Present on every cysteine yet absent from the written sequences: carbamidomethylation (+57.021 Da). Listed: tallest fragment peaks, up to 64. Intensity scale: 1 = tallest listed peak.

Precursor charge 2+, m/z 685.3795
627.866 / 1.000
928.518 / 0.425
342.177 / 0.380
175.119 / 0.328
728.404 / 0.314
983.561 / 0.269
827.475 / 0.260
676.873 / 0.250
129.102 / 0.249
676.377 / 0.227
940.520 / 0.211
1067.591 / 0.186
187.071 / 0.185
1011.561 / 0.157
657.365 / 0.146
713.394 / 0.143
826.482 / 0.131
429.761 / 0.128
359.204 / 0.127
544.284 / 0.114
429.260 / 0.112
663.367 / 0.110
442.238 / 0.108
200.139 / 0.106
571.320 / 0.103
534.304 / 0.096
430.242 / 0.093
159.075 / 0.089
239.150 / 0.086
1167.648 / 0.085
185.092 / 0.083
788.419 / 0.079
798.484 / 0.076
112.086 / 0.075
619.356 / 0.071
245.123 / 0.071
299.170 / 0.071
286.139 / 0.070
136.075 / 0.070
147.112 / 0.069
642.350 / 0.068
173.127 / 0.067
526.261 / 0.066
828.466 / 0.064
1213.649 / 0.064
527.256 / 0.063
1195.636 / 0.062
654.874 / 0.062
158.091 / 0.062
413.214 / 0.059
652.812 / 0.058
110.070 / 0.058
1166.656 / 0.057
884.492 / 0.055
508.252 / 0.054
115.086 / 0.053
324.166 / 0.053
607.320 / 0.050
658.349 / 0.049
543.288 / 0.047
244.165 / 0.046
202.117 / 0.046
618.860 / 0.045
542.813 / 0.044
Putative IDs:
- DAVRTVALNAPSR (confident, 99%)
Theoretical neutral mass: 1368.7474 Da | Precursor mass error: -2.1 ppm | Neutral mass: 1368.744 Da
Matched peaks:
627.866 / 1.000 <y12^2>
928.518 / 0.425 <y9>
342.177 / 0.380 <y3-17>
175.119 / 0.328 <y1>
728.404 / 0.314 <y7>
983.561 / 0.269 <a10>
827.475 / 0.260 <y8>
676.873 / 0.250 <p-17^2>
129.102 / 0.249 <unknown>
676.377 / 0.227 <p-18^2>
940.520 / 0.211 <b9>
1067.591 / 0.186 <y10-17>
187.071 / 0.185 <b2>
1011.561 / 0.157 <b10>
657.365 / 0.146 <y6>
713.394 / 0.143 <b7>
826.482 / 0.131 <b8>
429.761 / 0.128 <unknown>
359.204 / 0.127 <y3>
544.284 / 0.114 <y5>
429.260 / 0.112 <unknown>
663.367 / 0.110 <unknown>
442.238 / 0.108 <b4>
200.139 / 0.106 <unknown>
571.320 / 0.103 <unknown>
534.304 / 0.096 <y10-17^2>
430.242 / 0.093 <y4>
159.075 / 0.089 <a2>
239.150 / 0.086 <unknown>
1167.648 / 0.085 <a12>
185.092 / 0.083 <int. PS>
788.419 / 0.079 <unknown>
798.484 / 0.076 <a8>
112.086 / 0.075 <R-17 immonium>
619.356 / 0.071 <y12-17^2>
245.123 / 0.071 <y2-17>
299.170 / 0.071 <int. ALN>
286.139 / 0.070 <b3>
136.075 / 0.070 <unknown>
147.112 / 0.069 <unknown>
642.350 / 0.068 <b6>
173.127 / 0.067 <unknown>
526.261 / 0.066 <b5-17>
828.466 / 0.064 <unknown>
1213.649 / 0.064 <unknown>
527.256 / 0.063 <y5-17>
1195.636 / 0.062 <b12>
654.874 / 0.062 <unknown>
158.091 / 0.062 <y1-17>
413.214 / 0.059 <y4-17>
652.812 / 0.058 <unknown>
110.070 / 0.058 <unknown>
1166.656 / 0.057 <y11-17>
884.492 / 0.055 <unknown>
508.252 / 0.054 <unknown>
115.086 / 0.053 <unknown>
324.166 / 0.053 <unknown>
607.320 / 0.050 <unknown>
658.349 / 0.049 <unknown>
543.288 / 0.047 <b5>
244.165 / 0.046 <unknown>
202.117 / 0.046 <unknown>
618.860 / 0.045 <y12-18^2>
542.813 / 0.044 <y10^2>

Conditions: Sample details: run type: standard. Acquired with HCD fragmentation. Origin: chemical peptide synthesis.